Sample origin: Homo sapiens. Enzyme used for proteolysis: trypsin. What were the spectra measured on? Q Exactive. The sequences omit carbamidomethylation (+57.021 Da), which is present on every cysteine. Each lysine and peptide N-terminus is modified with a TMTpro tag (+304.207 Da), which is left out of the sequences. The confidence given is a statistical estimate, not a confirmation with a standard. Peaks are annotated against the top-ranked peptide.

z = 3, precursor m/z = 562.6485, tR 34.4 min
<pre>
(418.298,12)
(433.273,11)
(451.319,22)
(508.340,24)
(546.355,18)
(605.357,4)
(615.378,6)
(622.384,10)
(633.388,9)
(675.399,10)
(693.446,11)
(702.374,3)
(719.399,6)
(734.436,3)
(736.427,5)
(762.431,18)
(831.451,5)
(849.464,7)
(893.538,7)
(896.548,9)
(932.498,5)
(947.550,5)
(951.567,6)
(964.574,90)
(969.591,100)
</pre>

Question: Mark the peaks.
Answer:
y1 451.319
y2 508.340
y3 622.384
y4 736.427
b1 418.298
b2 546.355
b3 633.388
b4 762.431
b5 849.464
y3-NH3 605.357
y4-NH3 719.399
b3-H2O 615.378
b5-H2O 831.451
b6-H2O 932.498
a4 734.436

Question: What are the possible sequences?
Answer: {"LQSESTNNGK": "99%"}

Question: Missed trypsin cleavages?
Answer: Zero missed sites.